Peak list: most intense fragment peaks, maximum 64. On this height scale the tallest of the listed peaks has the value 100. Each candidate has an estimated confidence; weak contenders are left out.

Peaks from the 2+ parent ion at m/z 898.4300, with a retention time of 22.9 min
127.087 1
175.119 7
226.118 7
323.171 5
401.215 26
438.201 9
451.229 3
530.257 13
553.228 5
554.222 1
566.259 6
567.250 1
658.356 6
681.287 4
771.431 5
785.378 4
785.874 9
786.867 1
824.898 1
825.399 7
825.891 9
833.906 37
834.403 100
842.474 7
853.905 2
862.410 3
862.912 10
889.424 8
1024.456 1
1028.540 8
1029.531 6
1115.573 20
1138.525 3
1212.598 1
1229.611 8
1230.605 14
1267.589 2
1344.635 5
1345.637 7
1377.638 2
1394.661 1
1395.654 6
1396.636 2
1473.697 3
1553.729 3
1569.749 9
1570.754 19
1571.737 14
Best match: AGPPQDN(+0.98)SGEALKEPER (almost certain, 99%)
Formula: C74H118N22O30 | Precursor mass error: +3.9 ppm | Source protein: DENN domain-containing protein 2D (DENND2D, Q9H6A0) | Species: Homo sapiens | Precursor neutral mass: 1794.845 Da | Order not shown by the fragments: G9-E10, P15-E16
Assignments:
127.087 1 unassigned
175.119 7 y1
226.118 7 b3
323.171 5 b4
401.215 26 y3
438.201 9 PPQD internal
451.229 3 b5
530.257 13 y4
553.228 5 PPQDN(+0.98) internal
554.222 1 unassigned
566.259 6 b6
567.250 1 unassigned
658.356 6 y5
681.287 4 b7
771.431 5 y6
785.378 4 unassigned
785.874 9 y14 2+
786.867 1 unassigned
824.898 1 unassigned
825.399 7 y15-H2O 2+
825.891 9 y15-NH3 2+
833.906 37 unassigned
834.403 100 y15 2+
842.474 7 y7
853.905 2 y16-H2O 2+
862.410 3 unassigned
862.912 10 y16 2+
889.424 8 precursor-H2O 2+
1024.456 1 unassigned
1028.540 8 y9
1029.531 6 unassigned
1115.573 20 y10
1138.525 3 unassigned
1212.598 1 y11-H2O
1229.611 8 unassigned
1230.605 14 y11
1267.589 2 unassigned
1344.635 5 unassigned
1345.637 7 y12
1377.638 2 b14-H2O
1394.661 1 unassigned
1395.654 6 b14
1396.636 2 unassigned
1473.697 3 y13
1553.729 3 y14-NH3
1569.749 9 unassigned
1570.754 19 y14
1571.737 14 unassigned

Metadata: The material is from Homo sapiens. The proteins underwent trypsin digestion. Ions fragmented via HCD.